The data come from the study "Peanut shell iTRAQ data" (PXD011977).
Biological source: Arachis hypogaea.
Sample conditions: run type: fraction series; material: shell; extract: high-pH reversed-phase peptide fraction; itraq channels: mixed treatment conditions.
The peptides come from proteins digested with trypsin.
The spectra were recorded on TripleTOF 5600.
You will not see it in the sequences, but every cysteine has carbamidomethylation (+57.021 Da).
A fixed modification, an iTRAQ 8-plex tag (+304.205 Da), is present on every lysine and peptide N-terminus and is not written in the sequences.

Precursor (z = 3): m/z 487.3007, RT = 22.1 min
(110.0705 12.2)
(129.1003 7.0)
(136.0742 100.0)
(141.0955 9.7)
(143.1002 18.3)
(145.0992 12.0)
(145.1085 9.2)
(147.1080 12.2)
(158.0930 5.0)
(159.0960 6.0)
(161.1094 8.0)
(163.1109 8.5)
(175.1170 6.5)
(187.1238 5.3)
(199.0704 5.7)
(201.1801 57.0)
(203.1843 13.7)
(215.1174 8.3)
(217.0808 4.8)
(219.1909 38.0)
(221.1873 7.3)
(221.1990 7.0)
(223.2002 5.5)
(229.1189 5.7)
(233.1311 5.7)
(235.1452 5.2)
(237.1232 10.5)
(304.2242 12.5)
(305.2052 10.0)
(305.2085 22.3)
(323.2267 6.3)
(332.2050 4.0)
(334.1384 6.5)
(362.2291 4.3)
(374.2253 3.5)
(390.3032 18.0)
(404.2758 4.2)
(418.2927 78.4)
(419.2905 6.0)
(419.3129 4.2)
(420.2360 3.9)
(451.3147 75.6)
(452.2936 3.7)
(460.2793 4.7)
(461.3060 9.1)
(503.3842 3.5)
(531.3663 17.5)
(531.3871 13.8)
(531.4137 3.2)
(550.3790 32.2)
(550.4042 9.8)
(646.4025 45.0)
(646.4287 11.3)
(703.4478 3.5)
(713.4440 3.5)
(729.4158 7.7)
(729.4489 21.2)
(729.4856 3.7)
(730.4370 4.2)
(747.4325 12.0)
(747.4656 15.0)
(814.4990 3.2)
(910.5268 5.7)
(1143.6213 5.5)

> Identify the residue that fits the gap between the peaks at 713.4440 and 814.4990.
Taking the difference yields 101.0550, in agreement with threonine (T), residue mass 101.0477.

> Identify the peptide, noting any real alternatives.
LIDTYVK
Confidence: 0.99

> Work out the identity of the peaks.
136.07 Imm-Y | 418.29 b1+ | 451.31 y1+ | 646.40 b3+ | 550.38 y2+ | 305.21 whole tag | 729.45 b4-H2O+ | 390.30 a1+ | 747.47 b4+ | 531.39 b2+ | 199.07 internal DT-H2O | 229.12 internal ID | 910.53 b5+ | 217.08 internal DT | 503.38 a2+ | 713.44 y3+ | 814.50 y4+